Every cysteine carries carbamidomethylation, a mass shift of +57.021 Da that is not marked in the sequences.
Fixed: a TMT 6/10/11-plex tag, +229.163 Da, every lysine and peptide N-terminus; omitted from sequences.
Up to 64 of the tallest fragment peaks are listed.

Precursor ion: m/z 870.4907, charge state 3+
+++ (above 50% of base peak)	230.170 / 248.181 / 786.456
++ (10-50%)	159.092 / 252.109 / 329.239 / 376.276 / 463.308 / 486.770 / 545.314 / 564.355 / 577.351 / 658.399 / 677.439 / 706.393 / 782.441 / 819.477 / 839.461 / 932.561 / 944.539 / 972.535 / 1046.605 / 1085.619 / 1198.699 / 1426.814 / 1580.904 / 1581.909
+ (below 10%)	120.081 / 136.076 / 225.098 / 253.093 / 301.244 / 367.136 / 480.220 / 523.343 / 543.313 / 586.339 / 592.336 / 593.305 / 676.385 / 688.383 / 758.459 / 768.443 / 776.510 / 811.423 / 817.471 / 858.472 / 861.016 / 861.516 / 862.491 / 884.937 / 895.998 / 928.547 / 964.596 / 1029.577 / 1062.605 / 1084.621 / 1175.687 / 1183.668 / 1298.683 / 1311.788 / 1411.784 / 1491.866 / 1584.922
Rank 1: VTDLQWLILDHNLLENSK (prob. 0.99)
Cleavages seen: 16 of 17 | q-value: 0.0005 | Species: Homo sapiens | Cleavage: one end was not made by the enzyme | Residues the ladder does not order: T2-D3
Peaks accounted for: y1 376.276; y2 463.308; y3 577.351; y4 706.393; y5 819.477; y6 932.561; y7 1046.605; y8 1183.668; y8++ 592.336; y9 1298.683; y10 1411.784; b1 329.239; b3 545.314; b4 658.399; b5 786.456; b6 972.535; b7 1085.619; b8 1198.699; b9 1311.788; b10 1426.814; b11++ 782.441; b12++ 839.461; b13++ 895.998; y4-H2O 688.383; y7-NH3 1029.577; b5-H2O 768.443; a1 301.244; a5 758.459; a6 944.539; int(DH-CO) 225.098; int(HN) 252.109; int(DH) 253.093; int(DHN) 367.136; int(LDHN) 480.220; imm W 159.092; whole tag 230.170

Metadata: Organism of origin: Homo sapiens. The digestion used trypsin. Acquisition: HCD on Q Exactive.